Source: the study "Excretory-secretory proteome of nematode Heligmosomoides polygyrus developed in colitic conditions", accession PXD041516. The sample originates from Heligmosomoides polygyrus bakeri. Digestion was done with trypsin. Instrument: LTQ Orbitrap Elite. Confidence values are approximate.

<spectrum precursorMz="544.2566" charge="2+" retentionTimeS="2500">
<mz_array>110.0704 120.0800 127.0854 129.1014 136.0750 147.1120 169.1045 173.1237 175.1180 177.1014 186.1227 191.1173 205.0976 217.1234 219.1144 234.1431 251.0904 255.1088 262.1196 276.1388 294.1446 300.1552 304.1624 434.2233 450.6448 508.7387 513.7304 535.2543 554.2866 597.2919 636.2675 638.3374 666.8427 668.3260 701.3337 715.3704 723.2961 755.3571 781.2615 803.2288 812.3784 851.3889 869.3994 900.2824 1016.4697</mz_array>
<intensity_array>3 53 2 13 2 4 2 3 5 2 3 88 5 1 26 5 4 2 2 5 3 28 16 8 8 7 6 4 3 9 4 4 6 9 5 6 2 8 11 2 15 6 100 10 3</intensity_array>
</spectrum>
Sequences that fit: {"AFGGSAYEASK": 0.99}
Formula: C48H70N12O17
Theoretical neutral mass: 1086.4982 Da
Precursor mass error: +0.4 ppm
Intensity explained: 74%
Backbone bonds with an ion: 9 of 10
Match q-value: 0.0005
From protein: Sushi domain-containing protein (HPBE_LOCUS17206, A0A183G694)
Position in protein: 186-196
Organism: Heligmosomoides polygyrus
Peaks accounted for: {"y9": 869.3994, "a2": 191.1173, "imm(F)": 120.0800, "b2": 219.1144, "y8": 812.3784, "y1-H2O": 129.1014, "y5": 597.2919, "y6": 668.3260, "y7": 755.3571, "y4": 434.2233, "y10²⁺": 508.7387, "y9-H2O": 851.3889, "b3": 276.1388, "y2": 234.1431, "int. FG": 205.0976, "precursor-H2O²⁺": 535.2543, "y1": 147.1120, "b7-H2O": 636.2675, "y10": 1016.4697, "imm(Y)": 136.0750, "int. FGG": 262.1196, "int. FG-CO": 177.1014}